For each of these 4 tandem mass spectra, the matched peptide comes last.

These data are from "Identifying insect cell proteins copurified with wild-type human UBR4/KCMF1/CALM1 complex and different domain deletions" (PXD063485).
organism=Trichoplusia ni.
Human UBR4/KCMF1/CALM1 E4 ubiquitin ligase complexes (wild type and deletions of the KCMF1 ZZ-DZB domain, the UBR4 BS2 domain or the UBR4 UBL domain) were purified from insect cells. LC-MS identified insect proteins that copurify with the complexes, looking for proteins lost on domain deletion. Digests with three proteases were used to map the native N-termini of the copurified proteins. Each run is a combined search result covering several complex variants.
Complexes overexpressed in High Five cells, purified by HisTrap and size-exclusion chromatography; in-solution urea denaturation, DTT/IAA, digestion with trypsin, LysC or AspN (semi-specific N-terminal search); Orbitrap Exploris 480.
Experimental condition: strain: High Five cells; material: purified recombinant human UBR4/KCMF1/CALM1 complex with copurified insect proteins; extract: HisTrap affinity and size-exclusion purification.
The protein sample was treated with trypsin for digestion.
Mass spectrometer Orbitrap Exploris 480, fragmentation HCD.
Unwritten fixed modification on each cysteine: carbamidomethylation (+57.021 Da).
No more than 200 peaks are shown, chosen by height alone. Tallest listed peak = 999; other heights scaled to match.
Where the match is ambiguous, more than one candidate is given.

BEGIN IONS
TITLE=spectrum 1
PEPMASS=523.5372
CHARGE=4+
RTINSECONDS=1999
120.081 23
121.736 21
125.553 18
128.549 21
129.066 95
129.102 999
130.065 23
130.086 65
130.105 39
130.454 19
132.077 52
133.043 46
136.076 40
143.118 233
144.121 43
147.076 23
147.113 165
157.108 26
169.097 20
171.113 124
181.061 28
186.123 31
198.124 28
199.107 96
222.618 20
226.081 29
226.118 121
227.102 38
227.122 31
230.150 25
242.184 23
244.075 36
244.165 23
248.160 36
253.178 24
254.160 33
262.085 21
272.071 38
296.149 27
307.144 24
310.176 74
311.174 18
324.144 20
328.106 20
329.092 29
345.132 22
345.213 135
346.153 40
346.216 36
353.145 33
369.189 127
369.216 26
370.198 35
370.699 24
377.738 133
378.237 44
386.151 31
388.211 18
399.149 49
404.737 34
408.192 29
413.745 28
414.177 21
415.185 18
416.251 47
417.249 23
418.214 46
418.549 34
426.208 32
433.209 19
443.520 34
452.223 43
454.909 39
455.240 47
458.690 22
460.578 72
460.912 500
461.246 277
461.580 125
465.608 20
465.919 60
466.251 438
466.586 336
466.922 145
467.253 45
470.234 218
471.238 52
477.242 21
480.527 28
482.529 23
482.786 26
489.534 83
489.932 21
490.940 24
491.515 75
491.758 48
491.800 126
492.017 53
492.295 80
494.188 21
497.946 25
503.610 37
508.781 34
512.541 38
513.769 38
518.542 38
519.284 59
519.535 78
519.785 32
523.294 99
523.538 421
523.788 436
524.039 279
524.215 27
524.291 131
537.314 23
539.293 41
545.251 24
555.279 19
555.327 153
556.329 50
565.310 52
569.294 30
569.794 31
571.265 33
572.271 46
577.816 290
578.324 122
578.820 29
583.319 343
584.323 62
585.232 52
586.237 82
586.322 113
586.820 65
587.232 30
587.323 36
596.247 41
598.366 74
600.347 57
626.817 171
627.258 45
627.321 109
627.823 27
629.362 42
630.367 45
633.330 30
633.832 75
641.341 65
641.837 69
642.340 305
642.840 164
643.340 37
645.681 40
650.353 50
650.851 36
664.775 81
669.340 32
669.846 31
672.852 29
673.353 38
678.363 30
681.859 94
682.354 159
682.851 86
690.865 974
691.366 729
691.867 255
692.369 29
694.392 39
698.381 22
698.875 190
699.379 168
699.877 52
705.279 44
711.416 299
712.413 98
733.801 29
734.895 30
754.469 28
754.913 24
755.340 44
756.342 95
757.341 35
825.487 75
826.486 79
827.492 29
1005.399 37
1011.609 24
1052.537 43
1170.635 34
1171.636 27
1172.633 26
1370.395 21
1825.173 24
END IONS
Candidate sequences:
1. RPDTLKPEGDIDRPTRPK - 99%
Mods: none | Calculated monoisotopic mass: 2090.1232 Da | Intensity explained: 57% | Cleavages seen: 13 of 17 | Protein's organism: Trichoplusia ni | Precursor neutral mass: 2090.120 Da | Residues whose order the peaks leave open: G9-D10, I11-D12, P14-R16
Fragment ions:
129.102: y1-H2O
690.865: y12++
691.366: y12++ 13C
460.912: y12+++
523.788: precursor++++ 13C
523.538: precursor++++
583.319: b5
642.340: y11++
711.416: b6
577.816: y10++
524.039: precursor++++ 13C2
461.246: y12+++ 13C
691.867: y12++ 13C2
470.234: b4
147.113: y1
642.840: y11++ 13C
682.354: y12-NH3++
555.327: a5
377.738: y6++
524.291: precursor++++ 13C3
369.189: b3
461.580: y12+++ 13C2
171.113: PT-CO internal
712.413: b6 13C
199.107: PT internal
681.859: y12-H2O++
682.851: y12-NH3++ 13C
519.535: precursor-NH3++++ 13C
598.366: y5
130.086: y1-NH3
584.323: b5 13C
519.284: precursor-NH3++++
471.238: b4 13C
565.310: b5-H2O
556.329: a5 13C
399.149: PEGD internal
627.258: PEGDID internal
378.237: y6++ 13C
452.223: b4-H2O
645.681: y17+++
130.105: y1-H2O 13C
694.392: b6-NH3
227.102: PE internal
503.610: y13+++
643.340: y11++ 13C2
404.737: b7++
254.160: b2
519.785: precursor-NH3++++ 13C2
669.340: b12++
669.846: b12++ 13C
633.330: y11-H2O++
692.369: y12++ 13C3
754.469: y6
482.786: y8-H2O++
754.913: y13++
242.184: LK internal
244.165: y2
555.279: b10++
415.185: EGDI internal

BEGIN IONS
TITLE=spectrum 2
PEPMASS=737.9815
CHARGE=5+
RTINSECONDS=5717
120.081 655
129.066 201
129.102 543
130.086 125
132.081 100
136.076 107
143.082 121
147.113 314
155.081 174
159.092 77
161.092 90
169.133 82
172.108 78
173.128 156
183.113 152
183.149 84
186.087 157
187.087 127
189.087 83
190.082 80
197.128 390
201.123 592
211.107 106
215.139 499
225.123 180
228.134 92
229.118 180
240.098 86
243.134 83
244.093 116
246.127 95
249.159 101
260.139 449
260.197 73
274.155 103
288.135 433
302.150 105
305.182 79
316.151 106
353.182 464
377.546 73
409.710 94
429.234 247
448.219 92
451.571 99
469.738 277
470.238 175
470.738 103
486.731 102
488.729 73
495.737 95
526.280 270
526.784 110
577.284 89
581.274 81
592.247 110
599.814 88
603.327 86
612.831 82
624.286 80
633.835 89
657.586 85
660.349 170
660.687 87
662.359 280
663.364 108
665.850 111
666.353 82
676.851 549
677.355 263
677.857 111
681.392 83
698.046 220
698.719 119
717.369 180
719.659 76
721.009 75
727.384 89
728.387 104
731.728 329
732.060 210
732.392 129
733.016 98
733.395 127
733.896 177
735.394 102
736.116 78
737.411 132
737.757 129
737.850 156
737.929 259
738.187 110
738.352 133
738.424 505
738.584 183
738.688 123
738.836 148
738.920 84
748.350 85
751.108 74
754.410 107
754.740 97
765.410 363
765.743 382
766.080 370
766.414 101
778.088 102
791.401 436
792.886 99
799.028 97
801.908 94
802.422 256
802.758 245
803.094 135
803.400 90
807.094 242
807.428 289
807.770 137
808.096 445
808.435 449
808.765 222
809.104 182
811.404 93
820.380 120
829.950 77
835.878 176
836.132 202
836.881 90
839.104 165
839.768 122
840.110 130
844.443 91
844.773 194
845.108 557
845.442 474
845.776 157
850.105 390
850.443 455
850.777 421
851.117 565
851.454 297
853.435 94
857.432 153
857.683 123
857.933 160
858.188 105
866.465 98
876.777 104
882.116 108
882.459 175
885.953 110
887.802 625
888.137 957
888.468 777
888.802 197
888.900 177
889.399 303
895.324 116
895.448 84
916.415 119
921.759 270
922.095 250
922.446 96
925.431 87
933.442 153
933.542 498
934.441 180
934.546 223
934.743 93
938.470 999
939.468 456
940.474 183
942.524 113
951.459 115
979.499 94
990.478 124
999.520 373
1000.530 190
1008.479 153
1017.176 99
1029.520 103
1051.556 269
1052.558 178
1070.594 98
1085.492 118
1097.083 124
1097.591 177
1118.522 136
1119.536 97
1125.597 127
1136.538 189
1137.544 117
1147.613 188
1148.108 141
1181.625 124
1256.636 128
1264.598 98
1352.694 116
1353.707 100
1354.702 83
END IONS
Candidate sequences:
1. ELQIHNTDGQQQTTILREDLPGFIFESNRGTK - 90%
Mods: none | Calculated monoisotopic mass: 3684.8496 Da | Intensity explained: 40% | Cleavages seen: 17 of 31 | Protein's organism: Trichoplusia ni | Precursor neutral mass: 3684.871 Da | Residues whose order the peaks leave open: E1-L2, Q3-D8, L16-L20, P21-G22, S27-R29, G30-T31
Fragment ions:
938.470: y8
120.081: imm(F)
201.123: DL-CO internal
676.851: y12++
129.102: y1-H2O
215.139: a2
353.182: b3-H2O
939.468: y8 13C
808.435: y21+++ 13C
808.096: y21+++
791.401: y7
765.743: y20+++ 13C
766.080: y20+++ 13C2
765.410: y20+++
731.728: y19+++
147.113: y1
662.359: y6
469.738: y8++
526.280: y9++
1051.556: y9
677.355: y12++ 13C
808.765: y21+++ 13C2
698.046: y18+++
732.060: y19+++ 13C
1136.538: b10
1147.613: y20++
940.474: y8 13C2
809.104: y21+++ 13C3
717.369: b6-H2O
225.123: b2-H2O
229.118: DL internal
934.441: b8-H2O 13C
1052.558: y9 13C
1097.591: y19++ 13C
470.238: y8++ 13C
155.081: PG internal
660.349: y17+++
186.087: GQ internal
933.442: b8-H2O
1008.479: b9
1148.108: y20++ 13C
1118.522: b10-H2O
732.392: y19+++ 13C2
130.086: y1-NH3
1097.083: y19++
1137.544: b10 13C
1352.694: y12
951.459: b8
677.857: y12++ 13C2
526.784: y9++ 13C
663.364: y6 13C
302.150: PGF internal
470.738: y8++ 13C2
766.414: y20+++ 13C3
1353.707: y12 13C
451.571: y12+++
1264.598: b11
495.737: b9-H2O++
409.710: b7-H2O++
599.814: y10++
660.687: y17+++ 13C
603.327: b5-H2O
1354.702: y12 13C2
243.134: b2
624.286: b11-NH3++
305.182: y3

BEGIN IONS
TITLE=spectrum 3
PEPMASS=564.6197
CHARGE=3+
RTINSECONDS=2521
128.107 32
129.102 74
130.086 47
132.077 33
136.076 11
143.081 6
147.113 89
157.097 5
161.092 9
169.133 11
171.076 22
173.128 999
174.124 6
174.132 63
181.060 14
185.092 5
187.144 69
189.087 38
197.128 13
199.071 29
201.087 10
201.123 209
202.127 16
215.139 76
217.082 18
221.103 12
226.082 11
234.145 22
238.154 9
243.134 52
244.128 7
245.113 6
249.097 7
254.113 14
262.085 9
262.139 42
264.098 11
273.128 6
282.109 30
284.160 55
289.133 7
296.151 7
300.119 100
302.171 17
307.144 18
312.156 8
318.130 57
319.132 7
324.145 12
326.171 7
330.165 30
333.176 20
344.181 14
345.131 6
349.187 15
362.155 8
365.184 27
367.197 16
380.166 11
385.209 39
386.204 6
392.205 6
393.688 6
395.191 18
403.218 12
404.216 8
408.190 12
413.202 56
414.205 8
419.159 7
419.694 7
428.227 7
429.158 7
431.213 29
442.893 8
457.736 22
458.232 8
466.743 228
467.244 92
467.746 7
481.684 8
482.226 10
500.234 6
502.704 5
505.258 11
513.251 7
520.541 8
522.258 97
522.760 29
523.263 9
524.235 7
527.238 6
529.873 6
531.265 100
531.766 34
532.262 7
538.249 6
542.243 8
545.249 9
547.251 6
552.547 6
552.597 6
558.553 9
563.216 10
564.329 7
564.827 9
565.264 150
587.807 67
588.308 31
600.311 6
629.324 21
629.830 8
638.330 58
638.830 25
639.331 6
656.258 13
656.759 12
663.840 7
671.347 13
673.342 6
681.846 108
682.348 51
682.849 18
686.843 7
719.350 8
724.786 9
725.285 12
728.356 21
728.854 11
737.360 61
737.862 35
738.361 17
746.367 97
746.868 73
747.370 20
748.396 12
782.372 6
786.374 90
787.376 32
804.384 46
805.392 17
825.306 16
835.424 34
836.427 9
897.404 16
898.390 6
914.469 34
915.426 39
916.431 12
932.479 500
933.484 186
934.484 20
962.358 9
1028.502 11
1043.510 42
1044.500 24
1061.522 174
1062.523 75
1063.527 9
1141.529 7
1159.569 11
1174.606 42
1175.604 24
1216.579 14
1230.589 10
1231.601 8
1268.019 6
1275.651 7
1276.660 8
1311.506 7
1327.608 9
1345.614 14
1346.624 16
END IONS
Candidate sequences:
1. SIESTIEPSSRTAADK - 99%
Mods: none | Calculated monoisotopic mass: 1690.8374 Da | Intensity explained: 77% | Cleavages seen: 12 of 15 | Protein's organism: Trichoplusia ni | Precursor neutral mass: 1690.837 Da | Residues whose order the peaks leave open: S1-I2, S10-R11, T12-A13
Fragment ions:
173.128: a2
932.479: y9
466.743: y9++
201.123: b2
933.484: y9 13C
1061.522: y10
681.846: y13++
300.119: EST-H2O internal
531.265: y10++
746.367: y14++
522.258: y10-H2O++
467.244: y9++ 13C
147.113: y1
215.139: TI internal
1062.523: y10 13C
129.102: y1-H2O
746.868: y14++ 13C
187.144: TI-CO internal
587.807: y11++
174.132: a2 13C
737.360: y14-H2O++
638.330: y12++
318.130: EST internal
243.134: IE internal
682.348: y13++ 13C
130.086: y1-NH3
262.139: y2
1174.606: y11
1043.510: y10-H2O
189.087: ST internal
737.862: y14-H2O++ 13C
914.469: y9-H2O
531.766: y10++ 13C
835.424: y8
588.308: y11++ 13C
330.165: b3
199.071: ES-H2O internal
522.760: y10-H2O++ 13C
431.213: IEST internal
638.830: y12++ 13C
1044.500: y10-NH3
1175.604: y11 13C
171.076: ST-H2O internal
457.736: y9-H2O++
629.324: y12-H2O++
934.484: y9 13C2
333.176: y3
747.370: y14++ 13C2
682.849: y13++ 13C2
217.082: ES internal
302.171: a3
738.361: y14-H2O++ 13C2
202.127: b2 13C
344.181: TIE internal
197.128: TI-H2O internal
748.396: y7
505.258: y5
523.263: y10-H2O++ 13C2
1063.527: y10 13C2
836.427: y8 13C
161.092: ST-CO internal
312.156: b3-H2O
458.232: y9-NH3++
1276.660: y12 13C
629.830: y12-H2O++ 13C
244.128: y2-H2O
428.227: PSSR internal
319.132: EST internal 13C
467.746: y9++ 13C2
1275.651: y12
326.171: TIE-H2O internal
500.234: b5-H2O
639.331: y12++ 13C2
245.113: y2-NH3
386.204: y4-H2O
143.081: AA internal
600.311: PSSRTA internal
185.092: PS internal
157.097: PS-CO internal

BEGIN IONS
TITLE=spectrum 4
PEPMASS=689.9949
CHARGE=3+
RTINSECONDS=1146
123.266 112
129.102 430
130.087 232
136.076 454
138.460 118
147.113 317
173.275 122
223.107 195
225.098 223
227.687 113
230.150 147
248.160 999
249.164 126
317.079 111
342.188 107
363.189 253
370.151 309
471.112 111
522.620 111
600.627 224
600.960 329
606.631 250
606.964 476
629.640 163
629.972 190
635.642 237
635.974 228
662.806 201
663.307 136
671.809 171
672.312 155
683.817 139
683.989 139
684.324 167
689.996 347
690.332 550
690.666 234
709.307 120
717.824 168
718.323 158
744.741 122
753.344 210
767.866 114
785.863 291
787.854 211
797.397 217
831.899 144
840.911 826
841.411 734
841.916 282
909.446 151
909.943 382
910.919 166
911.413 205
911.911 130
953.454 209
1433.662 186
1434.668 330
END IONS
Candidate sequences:
1. YSHSQQRSSGTSQASLDTK - 90%
Mods: none | Calculated monoisotopic mass: 2066.9617 Da | Intensity explained: 68% | Cleavages seen: 9 of 18 | Protein's organism: Trichoplusia ni | Precursor neutral mass: 2066.963 Da | Residues whose order the peaks leave open: Q5-Q13, S15-L16
Fragment ions:
248.160: y2
840.911: y16++
841.411: y16++ 13C
690.332: precursor+++ 13C
606.964: y17+++ 13C
136.076: imm(Y)
129.102: y1-H2O
689.996: precursor+++
147.113: y1
370.151: b3-H2O
841.916: y16++ 13C2
363.189: y3
606.631: y17+++
635.642: y18+++
690.666: precursor+++ 13C2
130.087: y1-NH3
635.974: y18+++ 13C
225.098: SH internal
797.397: y15++
787.854: b15-H2O++
753.344: b14++
223.107: a2
717.824: b13++
684.324: precursor-H2O+++ 13C
910.919: b17++
718.323: b13++ 13C
909.446: y17++
230.150: y2-H2O
831.899: y16-H2O++
683.989: precursor-H2O+++
249.164: y2 13C
709.307: b13-NH3++